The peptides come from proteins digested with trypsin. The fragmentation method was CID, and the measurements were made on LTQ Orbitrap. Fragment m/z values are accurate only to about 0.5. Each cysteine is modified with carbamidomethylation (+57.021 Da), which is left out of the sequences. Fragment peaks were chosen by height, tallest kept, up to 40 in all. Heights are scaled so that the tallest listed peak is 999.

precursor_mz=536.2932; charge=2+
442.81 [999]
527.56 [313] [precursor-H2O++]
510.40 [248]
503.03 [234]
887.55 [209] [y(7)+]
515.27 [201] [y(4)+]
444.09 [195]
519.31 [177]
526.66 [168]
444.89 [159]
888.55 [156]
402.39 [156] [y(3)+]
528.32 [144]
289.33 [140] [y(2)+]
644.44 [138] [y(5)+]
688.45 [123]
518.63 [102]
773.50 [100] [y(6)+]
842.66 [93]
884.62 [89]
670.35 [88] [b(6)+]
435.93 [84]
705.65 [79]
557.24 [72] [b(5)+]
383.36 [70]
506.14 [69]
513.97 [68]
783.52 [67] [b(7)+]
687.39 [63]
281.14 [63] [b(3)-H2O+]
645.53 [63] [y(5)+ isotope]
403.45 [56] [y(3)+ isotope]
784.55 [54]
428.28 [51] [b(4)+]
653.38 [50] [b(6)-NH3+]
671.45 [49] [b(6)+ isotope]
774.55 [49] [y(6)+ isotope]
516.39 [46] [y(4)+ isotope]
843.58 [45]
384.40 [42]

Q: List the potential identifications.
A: ALNEEIINR
Estimated probability: 99%
Also possible: none in contention

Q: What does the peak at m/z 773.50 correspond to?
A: Peak m/z 773.50 -> y(6)+: the last 6 residues (EEIINR), charge 1+.

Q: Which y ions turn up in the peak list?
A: y2, y3, y4, y5, y6 and y7.

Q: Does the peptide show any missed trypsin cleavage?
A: No, none.

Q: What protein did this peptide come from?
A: Microtubule-actin cross-linking factor 1, isoforms 6/7 (Macf1, Q69ZZ9), residues 1420 to 1428.